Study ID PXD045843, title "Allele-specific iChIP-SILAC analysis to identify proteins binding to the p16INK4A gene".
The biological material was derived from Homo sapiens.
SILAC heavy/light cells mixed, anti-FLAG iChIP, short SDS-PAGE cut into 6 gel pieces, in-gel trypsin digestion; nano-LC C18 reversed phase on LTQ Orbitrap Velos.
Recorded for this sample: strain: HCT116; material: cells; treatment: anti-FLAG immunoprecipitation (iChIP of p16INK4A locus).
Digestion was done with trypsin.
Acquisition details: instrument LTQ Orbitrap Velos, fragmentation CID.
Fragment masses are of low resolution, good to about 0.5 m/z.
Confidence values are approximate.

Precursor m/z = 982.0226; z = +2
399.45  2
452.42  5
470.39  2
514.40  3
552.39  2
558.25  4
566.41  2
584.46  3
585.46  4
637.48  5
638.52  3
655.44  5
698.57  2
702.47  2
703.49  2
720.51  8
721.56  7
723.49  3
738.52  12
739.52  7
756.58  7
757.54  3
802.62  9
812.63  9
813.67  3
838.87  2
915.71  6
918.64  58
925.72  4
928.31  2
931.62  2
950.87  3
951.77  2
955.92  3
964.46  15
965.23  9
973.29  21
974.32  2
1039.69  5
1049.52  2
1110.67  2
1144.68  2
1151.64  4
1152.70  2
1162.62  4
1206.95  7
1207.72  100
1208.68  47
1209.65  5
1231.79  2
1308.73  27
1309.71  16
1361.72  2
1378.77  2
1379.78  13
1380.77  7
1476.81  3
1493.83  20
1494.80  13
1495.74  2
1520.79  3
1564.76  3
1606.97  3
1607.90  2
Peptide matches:
1. TPASINATPANINLADLTR(+10), very high
Modified residues: a heavy SILAC label on R19; Elemental formula: C77[13C]6H141N21[15N]4O29; Share of listed intensity explained: 67%; Cleavages seen: 14 of 18; Protein match: Transcription elongation factor SPT6 (SUPT6H, Q7KZ85); Position in protein: 1532-1550; Order not fixed by the main ion series: P2-S4, L17-R19
Fragment ions: 399.45 = y3; 452.42 = b5-H2O; 470.39 = b5; 514.40 = y4; 566.41 = b6-H2O; 584.46 = b6; 585.46 = y5; 637.48 = b7-H2O; 655.44 = b7; 698.57 = y6; 738.52 = b8-H2O or y14-H2O^2+; 756.58 = b8; 757.54 = b8 isotope; 812.63 = y7; 813.67 = y7 isotope; 925.72 = y8; 931.62 = y18^2+; 973.29 = parent-H2O^2+; 1039.69 = y9; 1110.67 = y10; 1151.64 = b12; 1152.70 = b12 isotope; 1207.72 = y11; 1208.68 = y11 isotope; 1308.73 = y12; 1309.71 = y12 isotope; 1378.77 = b14; 1379.78 = y13; 1380.77 = y13 isotope; 1476.81 = y14-NH3; 1493.83 = y14; 1494.80 = y14 isotope; 1564.76 = b16; 1606.97 = y15; 1607.90 = y15 isotope